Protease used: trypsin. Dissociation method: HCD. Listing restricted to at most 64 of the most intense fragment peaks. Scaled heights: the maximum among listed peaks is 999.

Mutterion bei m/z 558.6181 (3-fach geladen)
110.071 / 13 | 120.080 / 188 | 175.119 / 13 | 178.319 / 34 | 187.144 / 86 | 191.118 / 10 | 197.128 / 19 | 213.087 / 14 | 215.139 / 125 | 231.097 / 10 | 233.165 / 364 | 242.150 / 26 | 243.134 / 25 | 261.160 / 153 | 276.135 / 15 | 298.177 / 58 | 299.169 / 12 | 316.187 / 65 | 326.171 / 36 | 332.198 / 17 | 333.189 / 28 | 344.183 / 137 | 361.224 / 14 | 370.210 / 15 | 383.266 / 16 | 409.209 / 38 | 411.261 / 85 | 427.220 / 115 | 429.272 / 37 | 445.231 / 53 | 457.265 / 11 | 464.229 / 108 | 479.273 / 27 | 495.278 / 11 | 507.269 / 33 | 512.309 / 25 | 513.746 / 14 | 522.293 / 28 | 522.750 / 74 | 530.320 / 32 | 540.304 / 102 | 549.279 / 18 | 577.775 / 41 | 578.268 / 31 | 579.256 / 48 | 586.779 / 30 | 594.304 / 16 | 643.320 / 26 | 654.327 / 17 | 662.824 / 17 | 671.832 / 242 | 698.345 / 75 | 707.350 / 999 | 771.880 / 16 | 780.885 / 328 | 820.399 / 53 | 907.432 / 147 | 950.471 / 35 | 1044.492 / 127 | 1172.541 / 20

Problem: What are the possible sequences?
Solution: LFAGLQHSLQDMGTR 0.99

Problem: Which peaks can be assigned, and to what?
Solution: {"175.119": "y1", "333.189": "y3", "464.229": "y4", "579.256": "y5", "820.399": "y7", "907.432": "y8", "1044.492": "y9", "522.750": "y9++", "1172.541": "y10", "586.779": "y10++", "643.320": "y11++", "671.832": "y12++", "707.350": "y13++", "780.885": "y14++", "261.160": "b2", "332.198": "b3", "513.746": "y9-H2O++", "577.775": "y10-H2O++", "578.268": "y10-NH3++", "698.345": "y13-H2O++", "771.880": "y14-H2O++", "662.824": "b12-NH3++", "233.165": "a2", "242.150": "internal LQ", "276.135": "internal FAG", "370.210": "internal AGLQ", "110.071": "imm(H)", "120.080": "imm(F)"}